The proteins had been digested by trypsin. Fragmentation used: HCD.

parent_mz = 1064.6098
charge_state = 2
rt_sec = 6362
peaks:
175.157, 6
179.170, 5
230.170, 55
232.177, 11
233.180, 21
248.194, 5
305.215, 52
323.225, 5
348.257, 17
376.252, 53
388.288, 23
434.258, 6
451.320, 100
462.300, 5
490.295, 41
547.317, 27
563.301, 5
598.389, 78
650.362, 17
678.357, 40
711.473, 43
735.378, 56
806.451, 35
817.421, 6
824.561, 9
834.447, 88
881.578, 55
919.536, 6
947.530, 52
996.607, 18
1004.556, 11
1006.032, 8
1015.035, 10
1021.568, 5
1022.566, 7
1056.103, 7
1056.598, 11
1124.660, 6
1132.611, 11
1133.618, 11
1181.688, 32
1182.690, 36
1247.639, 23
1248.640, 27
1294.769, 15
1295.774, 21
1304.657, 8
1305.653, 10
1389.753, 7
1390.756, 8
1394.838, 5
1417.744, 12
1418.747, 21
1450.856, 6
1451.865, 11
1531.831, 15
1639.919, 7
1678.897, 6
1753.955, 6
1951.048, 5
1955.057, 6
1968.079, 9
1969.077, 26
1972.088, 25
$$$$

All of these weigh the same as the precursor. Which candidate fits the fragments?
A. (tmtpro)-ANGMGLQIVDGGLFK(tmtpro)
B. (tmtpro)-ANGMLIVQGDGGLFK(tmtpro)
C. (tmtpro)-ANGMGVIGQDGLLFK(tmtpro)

C; (tmtpro)-ANGMGVIGQDGLLFK(tmtpro). How many b and y ions match? 10 for A, 9 for B and 22 for C.

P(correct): 99%
Annotation:
  305.215 intact tag
  348.257 a1
  376.252 b1
  451.320 y1
  462.300 a2
  490.295 b2
  547.317 b3
  598.389 y2
  650.362 a4
  678.357 b4
  711.473 y3
  735.378 b5
  806.451 a6
  817.421 b6-NH3
  824.561 y4
  834.447 b6
  881.578 y5
  919.536 a7
  947.530 b7
  996.607 y6
  1004.556 b8
  1056.103 prec-NH3^2
  1056.598 prec-NH3^2+i
  1124.660 y7
  1132.611 b9
  1133.618 b9+i
  1181.688 y8
  1182.690 y8+i
  1247.639 b10
  1248.640 b10+i
  1294.769 y9
  1295.774 y9+i
  1304.657 b11
  1305.653 b11+i
  1389.753 a12
  1390.756 a12+i
  1417.744 b12
  1450.856 y11